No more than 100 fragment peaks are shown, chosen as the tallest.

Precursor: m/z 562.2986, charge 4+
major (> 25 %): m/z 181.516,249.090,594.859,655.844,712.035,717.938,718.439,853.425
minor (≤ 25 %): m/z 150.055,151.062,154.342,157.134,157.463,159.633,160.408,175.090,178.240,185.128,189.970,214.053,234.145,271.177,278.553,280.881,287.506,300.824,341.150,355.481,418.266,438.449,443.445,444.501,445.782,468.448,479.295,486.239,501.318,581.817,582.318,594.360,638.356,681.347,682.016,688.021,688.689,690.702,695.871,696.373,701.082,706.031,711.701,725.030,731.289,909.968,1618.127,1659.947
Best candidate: LADKLDAEDLAM(ox)RQELLASK (good)
Mods: oxidation on M12
Chemical formula: C95H164N26O34S
Cleavages seen: 9 of 19
Species: Chlamydomonas reinhardtii
Order taken from the database: D3-K4, D6-E8, A11-L16, L17-A18, S19-K20
Interpreted peaks: 853.425 (y15++) | 582.318 (y10++ 13C) | 711.701 (y19+++) | 157.134 (a2) | 581.817 (y10++) | 688.021 (y18+++) | 696.373 (y12++ 13C) | 185.128 (b2) | 234.145 (y2) | 418.266 (y4) | 695.871 (y12++) | 486.239 (b9++) | 909.968 (y16++) | 638.356 (y11++)

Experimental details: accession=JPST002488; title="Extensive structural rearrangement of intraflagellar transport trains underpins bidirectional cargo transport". The sample is from Chlamydomonas reinhardtii. The sample: strain: CC-4422 (dhc1b-3, mt+); genotype: dhc1b-3 temperature-sensitive dynein-2 heavy chain mutant; material: cilia; treatment: 34 °C for 10 hours, in situ DSSO cross-linking; medium: Tris-acetate-phosphate (TAP); extract: DSSO cross-linked peptides, size exclusion chromatography fraction; fraction: SEC C4. Proteins were digested with trypsin. The data come from Orbitrap Eclipse.